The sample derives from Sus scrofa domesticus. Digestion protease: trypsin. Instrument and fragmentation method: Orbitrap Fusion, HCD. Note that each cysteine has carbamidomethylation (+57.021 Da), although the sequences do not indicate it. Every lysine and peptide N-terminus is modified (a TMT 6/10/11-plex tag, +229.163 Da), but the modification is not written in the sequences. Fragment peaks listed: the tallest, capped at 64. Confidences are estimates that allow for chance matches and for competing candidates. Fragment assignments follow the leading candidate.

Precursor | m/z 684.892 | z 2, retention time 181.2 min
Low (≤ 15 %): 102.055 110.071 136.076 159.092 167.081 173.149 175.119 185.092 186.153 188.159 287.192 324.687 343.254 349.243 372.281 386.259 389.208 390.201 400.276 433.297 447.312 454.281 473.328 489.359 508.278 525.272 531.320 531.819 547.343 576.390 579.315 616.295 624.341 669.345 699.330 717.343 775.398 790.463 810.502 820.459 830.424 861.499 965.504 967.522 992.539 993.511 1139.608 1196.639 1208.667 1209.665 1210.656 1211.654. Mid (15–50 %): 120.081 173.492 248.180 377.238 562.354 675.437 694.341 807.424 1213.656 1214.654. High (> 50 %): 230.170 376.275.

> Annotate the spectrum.
120.081 is imm F, 159.092 is imm W, 230.170 is intact tag, 349.243 is a1, 376.275 is y1, 377.238 is b1, 508.278 is b2, 562.354 is y2, 579.315 is b3, 675.437 is y3, 694.341 is b4, 790.463 is y4, 807.424 is b5, 861.499 is y5, 965.504 is a6, 992.539 is y6, 993.511 is b6

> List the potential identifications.
FMADLWK
How sure: secure